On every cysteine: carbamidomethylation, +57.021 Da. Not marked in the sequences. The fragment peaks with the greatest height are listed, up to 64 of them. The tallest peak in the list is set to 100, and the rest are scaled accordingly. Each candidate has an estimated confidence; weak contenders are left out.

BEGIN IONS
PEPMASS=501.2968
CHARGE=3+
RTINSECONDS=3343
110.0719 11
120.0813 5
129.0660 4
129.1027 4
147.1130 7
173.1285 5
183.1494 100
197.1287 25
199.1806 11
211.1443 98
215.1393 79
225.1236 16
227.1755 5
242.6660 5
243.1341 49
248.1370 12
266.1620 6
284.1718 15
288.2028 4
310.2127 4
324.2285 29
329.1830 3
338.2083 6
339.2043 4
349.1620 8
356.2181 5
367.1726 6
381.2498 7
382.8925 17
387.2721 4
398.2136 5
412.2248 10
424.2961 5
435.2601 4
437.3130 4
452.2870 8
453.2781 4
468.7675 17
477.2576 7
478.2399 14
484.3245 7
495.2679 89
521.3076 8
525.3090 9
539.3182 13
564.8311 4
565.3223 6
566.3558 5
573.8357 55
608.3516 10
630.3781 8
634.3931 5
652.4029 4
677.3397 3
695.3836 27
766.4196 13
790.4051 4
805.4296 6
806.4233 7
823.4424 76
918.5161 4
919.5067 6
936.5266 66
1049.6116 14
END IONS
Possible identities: {"ELLPLLGASLPNHK": "secure"}
Molecular formula: C69H116N18O19 | Calculated mass: 1500.8664 Da | Error: +1.4 ppm | Intensity explained: 90% | Bonds covered: 12 of 13 | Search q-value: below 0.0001 | Source protein: Uncharacterized protein (GPY51_18695, A0A6L9JNE2) | Position in protein: 166-179 | Observed mass: 1500.869 Da | Order not fixed by the main ion series: E1-L2
Peak annotations:
147.1130 → y1
284.1718 → y2
398.2136 → y3
495.2679 → y4
248.1370 → y4(2+)
608.3516 → y5
695.3836 → y6
766.4196 → y7
823.4424 → y8
412.2248 → y8(2+)
936.5266 → y9
468.7675 → y9(2+)
1049.6116 → y10
525.3090 → y10(2+)
573.8357 → y11(2+)
382.8925 → y11(3+)
630.3781 → y12(2+)
243.1341 → b2
356.2181 → b3
566.3558 → b5
129.1027 → y1-18
266.1620 → y2-18
477.2576 → y4-18
478.2399 → y4-17
805.4296 → y8-18
806.4233 → y8-17
918.5161 → y9-18
919.5067 → y9-17
564.8311 → y11-18(2+)
565.3223 → y11-17(2+)
225.1236 → b2-18
338.2083 → b3-18
435.2601 → b4-18
215.1393 → a2
129.0660 → internal GA
183.1494 → internal LP-28
199.1806 → internal LL-28
211.1443 → internal LP
227.1755 → internal LL
324.2285 → internal LLP
329.1830 → internal LGAS
349.1620 → internal PNH
381.2498 → internal PLLG
437.3130 → internal LLPL
452.2870 → internal PLLGA
539.3182 → internal PLLGAS
110.0719 → immonium H

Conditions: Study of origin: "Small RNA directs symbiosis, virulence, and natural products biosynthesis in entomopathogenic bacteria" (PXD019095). Source species: Photorhabdus laumondii. Enzyme: trypsin. Analysis was carried out on Q Exactive.